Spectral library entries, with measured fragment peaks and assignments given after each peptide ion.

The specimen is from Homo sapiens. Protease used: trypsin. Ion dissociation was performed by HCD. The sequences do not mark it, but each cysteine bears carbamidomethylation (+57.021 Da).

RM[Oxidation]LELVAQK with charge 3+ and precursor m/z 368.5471
120.5769	131	?
129.1026	208	y1-H2O
130.0505	174	?
130.0867	49	y1-NH3
147.1133	295	y1
149.0448	85	?
167.0557	156	?
171.1138	49	int VA
183.0765	99	?
185.1651	136	int LV-CO
195.1206	122	?
197.1285	98	?
200.1033	209	int AQ
213.1596	85	int LV
239.1507	105	?
240.1333	46	?
257.1612	187	y2-H2O
258.1442	329	y2-NH3
259.6417	44	?
275.1719	213	y2
299.0625	152	?
299.1723	52	int VAQ
304.1447	479	b2
311.1720	131	?
325.2339	119	?
327.0784	210	?
346.2089	979	y3
353.2307	93	b3-CH4SO
389.2331	534	a3
417.2284	748	b3
445.2776	684	y4
454.2773	184	?
482.2735	456	b4-CH4SO
546.2724	999	b4
558.3615	472	y5
567.3613	119	?
595.3528	158	?
631.3613	94	a5
641.3424	115	b5-H2O
659.3563	590	b5
Probability correct: 99%

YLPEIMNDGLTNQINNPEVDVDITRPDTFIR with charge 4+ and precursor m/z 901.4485
136.0756	135	imm(Y)
175.1188	48	y1
199.1075	65	int PE-CO
227.1023	236	int PE
243.1086	63	int NQ
249.1594	271	a2
277.1542	108	b2
340.1865	185	int LPE
344.1557	56	int TNQ
471.2278	60	int PEIM
503.2483	67	b4
536.3192	196	y4
559.8196	117	y9²⁺
591.6437	155	y15³⁺
607.2783	165	?
616.3363	73	b5
618.3098	47	?
666.8667	190	y11²⁺
700.2949	80	int PEIMND
724.3795	115	y12²⁺
748.3945	65	y6
773.9147	147	y13²⁺
828.4096	50	?
838.4333	93	y14²⁺
870.4018	67	?
886.9619	999	y15²⁺
935.9727	53	?
943.9834	258	y16²⁺
971.4530	52	?
992.4949	116	y17-NH3²⁺
1001.0057	731	y17²⁺
1006.4891	105	?
1049.0361	47	y18-NH3²⁺
1057.5487	226	y18²⁺
1063.0331	47	?
1121.5779	53	y19²⁺
1179.0973	92	?
1213.5527	62	?
1229.1418	49	?
1229.6198	95	?
Probability correct: 99%

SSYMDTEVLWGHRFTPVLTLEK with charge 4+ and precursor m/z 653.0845
120.0807	139	imm(F)
129.0659	150	?
129.1021	167	y1-H2O
130.0862	68	y1-NH3
136.0759	999	imm(Y)
147.0766	317	a2
147.1129	147	y1
159.0916	118	imm(W)
175.0718	206	b2
219.1134	279	?
223.1081	168	?
239.0933	102	?
267.1170	309	?
320.1243	170	b3-H2O
355.0712	416	?
356.0690	126	?
359.0277	220	?
361.0266	116	?
429.0892	128	?
431.0859	157	?
566.3130	132	?
603.3683	120	y5
676.0436	70	y17³⁺
676.4037	108	?
699.3995	450	y12²⁺
758.0712	111	y19³⁺
758.4004	242	y19³⁺ M+1
768.4307	217	?
792.4395	526	y13²⁺
799.4946	120	y7
848.9807	441	y14²⁺
898.5169	225	y15²⁺
899.0198	277	y15²⁺ M+1
899.5091	145	?
963.0294	194	y16²⁺
1013.5637	226	y17²⁺
1014.0527	214	?
1071.0753	478	y18²⁺
1136.5898	112	y19²⁺
1137.0992	198	y19²⁺ M+1
Probability correct: 99%

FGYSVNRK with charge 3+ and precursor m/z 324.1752
70.0658	128	?
72.0815	75	imm(V)
84.0450	34	?
84.0814	84	imm(K-NH3)
86.0971	234	?
87.0557	17	imm(N)
91.0547	15	?
103.0547	39	?
110.0717	30	?
112.0875	22	imm(R-NH3)
120.0810	999	imm(F)
129.1024	47	y1-H2O
130.0865	28	y1-NH3
136.0757	365	imm(Y)
141.1023	14	?
147.1129	40	y1
159.1127	37	?
173.1285	33	?
175.1189	68	?
177.1023	21	a2
193.0972	321	int GY-CO
205.0972	16	b2
221.0920	48	int GY
223.1080	16	?
232.1399	15	?
288.2025	20	?
289.1612	26	?
290.1138	16	?
317.1393	28	?
388.2292	21	?
392.1708	46	?
400.2297	19	y3-NH3
417.2570	70	y3
436.2143	25	?
457.2512	16	int SVNR
464.2093	17	?
475.2628	78	?
516.3259	57	y4
586.3333	21	y5-NH3
603.3573	204	y5
Probability correct: 99%